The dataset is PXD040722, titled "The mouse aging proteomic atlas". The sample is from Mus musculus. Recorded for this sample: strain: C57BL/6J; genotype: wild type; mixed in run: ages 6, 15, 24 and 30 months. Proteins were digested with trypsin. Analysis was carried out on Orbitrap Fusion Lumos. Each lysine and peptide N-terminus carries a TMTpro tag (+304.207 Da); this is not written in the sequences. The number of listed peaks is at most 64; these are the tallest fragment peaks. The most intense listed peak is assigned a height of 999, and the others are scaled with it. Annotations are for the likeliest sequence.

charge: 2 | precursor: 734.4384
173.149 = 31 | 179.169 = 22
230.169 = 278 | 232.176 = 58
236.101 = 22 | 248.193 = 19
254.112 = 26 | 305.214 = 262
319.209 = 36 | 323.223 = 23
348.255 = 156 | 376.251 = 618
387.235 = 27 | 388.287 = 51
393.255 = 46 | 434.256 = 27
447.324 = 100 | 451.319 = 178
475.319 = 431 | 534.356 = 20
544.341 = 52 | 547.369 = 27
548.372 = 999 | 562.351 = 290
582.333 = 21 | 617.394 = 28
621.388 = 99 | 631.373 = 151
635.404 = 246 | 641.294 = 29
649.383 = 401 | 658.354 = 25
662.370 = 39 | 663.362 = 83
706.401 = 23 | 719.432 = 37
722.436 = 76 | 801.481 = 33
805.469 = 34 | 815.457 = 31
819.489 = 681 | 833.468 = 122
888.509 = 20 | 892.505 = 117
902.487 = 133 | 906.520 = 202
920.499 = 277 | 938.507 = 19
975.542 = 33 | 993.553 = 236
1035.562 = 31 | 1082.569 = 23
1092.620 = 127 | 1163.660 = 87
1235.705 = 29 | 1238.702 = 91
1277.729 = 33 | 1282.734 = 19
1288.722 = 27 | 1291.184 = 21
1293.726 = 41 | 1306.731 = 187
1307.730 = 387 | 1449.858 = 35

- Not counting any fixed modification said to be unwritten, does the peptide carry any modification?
  The answer is no.

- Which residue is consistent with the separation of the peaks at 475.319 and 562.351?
  Between the peaks lies a gap of 87.032, matching serine (S), for which the residue mass is 87.032.

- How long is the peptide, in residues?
  A total of 9 residues.

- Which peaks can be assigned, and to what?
  451.319 = y1, 548.372 = y2, 635.404 = y3, 722.436 = y4, 819.489 = y5, 906.520 = y6, 993.553 = y7, 1092.620 = y8, 376.251 = b1, 475.319 = b2, 562.351 = b3, 649.383 = b4, 833.468 = b6, 920.499 = b7, 617.394 = y3-H2O, 801.481 = y5-H2O, 888.509 = y6-H2O, 975.542 = y7-H2O, 544.341 = b3-H2O, 631.373 = b4-H2O, 815.457 = b6-H2O, 902.487 = b7-H2O, 348.255 = a1, 447.324 = a2, 534.356 = a3, 621.388 = a4, 805.469 = a6, 892.505 = a7, 305.214 = cleaved tag

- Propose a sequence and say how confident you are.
  - AVSSPSSPK [very strong, 99%]